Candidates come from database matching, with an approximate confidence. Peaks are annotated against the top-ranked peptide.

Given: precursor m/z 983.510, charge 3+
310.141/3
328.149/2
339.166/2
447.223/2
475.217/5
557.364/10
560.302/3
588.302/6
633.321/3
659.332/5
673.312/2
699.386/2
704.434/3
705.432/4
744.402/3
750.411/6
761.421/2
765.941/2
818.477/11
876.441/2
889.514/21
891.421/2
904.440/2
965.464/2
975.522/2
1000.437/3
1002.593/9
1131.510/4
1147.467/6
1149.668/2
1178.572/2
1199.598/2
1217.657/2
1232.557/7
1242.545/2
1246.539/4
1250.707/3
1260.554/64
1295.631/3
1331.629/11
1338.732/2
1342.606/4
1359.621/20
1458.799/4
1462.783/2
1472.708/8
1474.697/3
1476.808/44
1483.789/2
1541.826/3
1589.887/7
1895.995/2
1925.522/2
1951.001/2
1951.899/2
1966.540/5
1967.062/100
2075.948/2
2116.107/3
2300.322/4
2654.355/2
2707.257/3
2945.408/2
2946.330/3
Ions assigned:
* 557.364 = y5
* 704.434 = y6
* 818.477 = y7
* 889.514 = y8
* 1002.593 = y9
* 1149.668 = y10
* 1250.707 = y11
* 1476.808 = y13
* 1589.887 = y14
* 1131.510 = b9
* 1260.554 = b10
* 1359.621 = b11
* 1472.708 = b12
* 1458.799 = y13-H2O
* 1242.545 = b10-H2O
* 1295.631 = b11-CH4SO
* 1342.606 = b11-NH3
* 891.421 = b15-H2O 2+
* 1232.557 = a10
* 1331.629 = a11
* 310.141 = internal PET-H2O
* 328.149 = internal PET
* 475.217 = internal PETF
* 588.302 = internal PETFL
Best candidate: IM(+15.99)LSFHEEQEVLPETFLANFPSLIK
Estimated probability: 0.90
Modified residues: oxidation on M2; Protein match: Protein O-GlcNAcase (Oga, Q9EQQ9); Location: 820-844; Observed mass: 2947.508 Da

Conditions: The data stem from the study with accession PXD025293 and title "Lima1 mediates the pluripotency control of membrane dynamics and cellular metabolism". Species sampled: Mus musculus. Recorded for this sample: treatment: proximity-dependent biotinylation of Lima1 interactors; extract: anti-biotin antibody enrichment of biotinylated peptides. Protease for the digest: trypsin. Instrument for these spectra: timsTOF Pro. Processing: isotope clusters collapsed and converted to charge 1; other peaks left as measured.